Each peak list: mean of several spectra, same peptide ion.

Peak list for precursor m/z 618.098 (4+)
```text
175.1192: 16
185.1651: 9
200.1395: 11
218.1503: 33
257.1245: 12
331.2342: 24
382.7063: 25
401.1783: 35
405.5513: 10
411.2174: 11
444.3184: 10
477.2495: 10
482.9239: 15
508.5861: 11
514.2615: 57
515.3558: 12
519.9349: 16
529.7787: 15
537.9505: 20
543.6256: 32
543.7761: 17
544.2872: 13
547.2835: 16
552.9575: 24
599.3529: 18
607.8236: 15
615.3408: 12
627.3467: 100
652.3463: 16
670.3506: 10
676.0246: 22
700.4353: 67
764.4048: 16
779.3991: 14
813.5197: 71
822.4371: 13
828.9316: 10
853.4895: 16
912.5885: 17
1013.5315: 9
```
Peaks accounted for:
218.1503,y2 +AK
331.2342,y3 +L
444.3184,y4 +L
515.3558,y5 +A
700.4353,y7 +GQ
813.5197,y8 +L
912.5885,y9 +V
853.4895,y17 2+
401.1783,b3 +RED
514.2615,b4 +L
627.3467,b5 +L
764.4048,b6 +H
382.7063,b6 2+
411.2174,b7 2+ +G
543.7761,b10 2+ +GAH
607.8236,b11 2+ +K
405.5513,b11 3+
477.2495,b13 3+ +TN
779.3991,b14 2+ +Q
519.9349,b14 3+
828.9316,b15 2+ +V
552.9575,b15 3+
652.3463,b18 3+ +LGQ
1013.5315,b19 2+ +A
676.0246,b19 3+
200.1395,y2-H2O
599.3529,a5
257.1245,int GQA
544.2872,b10 2+ isotope
Candidate: REDLLHGGAHKTNQVLGQALLAK - secure, 99%
Matched intensity: 81%
From protein: Tryptophan synthase beta chain (trpB, P0A879)
Location: 77-99
Stretches of unproven order: R1-D3, G8-H10, T12-N13, G17-Q18, A22-K23

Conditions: Origin (species): Escherichia coli. The fragments were produced by HCD.